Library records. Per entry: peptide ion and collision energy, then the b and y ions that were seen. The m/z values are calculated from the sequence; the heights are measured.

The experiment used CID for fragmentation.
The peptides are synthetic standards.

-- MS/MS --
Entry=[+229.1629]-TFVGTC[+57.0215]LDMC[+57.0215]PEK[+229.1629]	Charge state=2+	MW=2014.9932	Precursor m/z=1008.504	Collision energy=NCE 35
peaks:
331.218|110 [b1+]
376.276|380 [y1+]
478.286|270 [b2+]
505.318|90 [y2+]
561.280|30 [y7++]
577.355|280 [b3+]
602.371|649 [y3+]
634.376|170 [b4+]
691.819|40 [y9++]
735.424|120 [b5+]
762.402|300 [y4+]
769.864|10 [y11++]
843.399|60 [y12++]
893.442|999 [y5+]
895.455|240 [b6+]
1121.553|140 [y7+]
1123.566|879 [b8+]
1254.606|170 [b9+]
1281.584|190 [y8+]
1382.632|140 [y9+]
1414.637|290 [b10+]
1439.653|440 [y10+]
1511.689|30 [b11+]
1538.721|120 [y11+]
1640.732|140 [b12+]
1685.790|130 [y12+]

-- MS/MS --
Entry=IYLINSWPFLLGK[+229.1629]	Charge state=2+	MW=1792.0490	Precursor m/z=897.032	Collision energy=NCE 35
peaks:
277.155|34 [b2+]
376.276|119 [y1+]
390.239|119 [b3+]
433.297|356 [y2+]
503.323|51 [b4+]
545.337|17 [y7++]
546.381|237 [y3+]
617.366|34 [b5+]
645.874|68 [y9++]
659.465|85 [y4+]
702.416|85 [y10++]
704.398|51 [b6+]
758.958|119 [y11++]
806.534|51 [y5+]
840.490|17 [y12++]
903.586|999 [y6+]
1089.666|271 [y7+]
1176.698|152 [y8+]
1247.682|34 [b10+]
1290.741|203 [y9+]
1360.766|34 [b11+]
1403.825|17 [y10+]

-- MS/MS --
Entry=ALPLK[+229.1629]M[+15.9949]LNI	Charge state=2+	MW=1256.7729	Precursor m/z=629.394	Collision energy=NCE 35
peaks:
450.283|20 [b6++]
506.264|90 [y4+]
537.333|999 [y7++]
563.846|180 [b8++]
593.875|30 [y8++]
752.523|30 [b5+]
863.522|30 [y5+]
899.559|10 [b6+]
1012.643|30 [b7+]
1073.659|20 [y7+]